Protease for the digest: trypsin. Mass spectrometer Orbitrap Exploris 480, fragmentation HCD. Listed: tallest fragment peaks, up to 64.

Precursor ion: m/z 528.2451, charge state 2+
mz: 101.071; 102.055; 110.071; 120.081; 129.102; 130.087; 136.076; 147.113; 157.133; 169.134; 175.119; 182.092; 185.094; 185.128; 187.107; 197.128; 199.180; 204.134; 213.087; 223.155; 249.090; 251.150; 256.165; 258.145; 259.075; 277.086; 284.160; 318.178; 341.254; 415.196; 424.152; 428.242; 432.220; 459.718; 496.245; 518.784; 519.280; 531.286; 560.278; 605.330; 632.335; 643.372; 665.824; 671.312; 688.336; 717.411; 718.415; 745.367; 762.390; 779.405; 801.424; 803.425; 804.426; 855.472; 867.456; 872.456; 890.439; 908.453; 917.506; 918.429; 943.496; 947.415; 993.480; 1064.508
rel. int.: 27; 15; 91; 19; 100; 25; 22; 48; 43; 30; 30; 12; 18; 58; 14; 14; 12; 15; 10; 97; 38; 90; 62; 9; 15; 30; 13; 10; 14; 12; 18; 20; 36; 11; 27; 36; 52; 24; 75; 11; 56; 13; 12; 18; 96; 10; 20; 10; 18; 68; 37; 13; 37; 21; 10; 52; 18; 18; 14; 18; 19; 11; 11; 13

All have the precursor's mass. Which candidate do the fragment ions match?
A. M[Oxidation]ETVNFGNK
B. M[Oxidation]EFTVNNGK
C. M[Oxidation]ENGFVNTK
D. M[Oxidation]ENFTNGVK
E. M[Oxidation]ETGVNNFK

Answer: B, M[Oxidation]EFTVNNGK. The counts of b and y ions that match are 5 for A, 10 for B, 4 for C, 4 for D and 4 for E.

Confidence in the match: 99%
Annotation: E immonium at 102.055, F immonium at 120.081, y1-H2O at 129.102, y1-NH3 at 130.087, y1 at 147.113, y2-NH3 at 187.107, y2 at 204.134, b2-CH4SO at 213.087, a2 at 249.090, b2-H2O at 259.075, b2 at 277.086, y3 at 318.178, y4-NH3 at 415.196, b3 at 424.152, y4 at 432.220, prec-CH4SO^2+ at 496.245, y5 at 531.286, y6 at 632.335, y7 at 779.405, y8-H2O at 890.439, y8 at 908.453
Probable second peptide in the scan: LAAIQGAEQR, charge 2, m/z 528.79; its peaks: y1 at 175.119, b2 at 185.128, b3 at 256.165, y5 at 560.278, y6 at 688.336, y7 at 801.424, y8 at 872.456, y9 at 943.496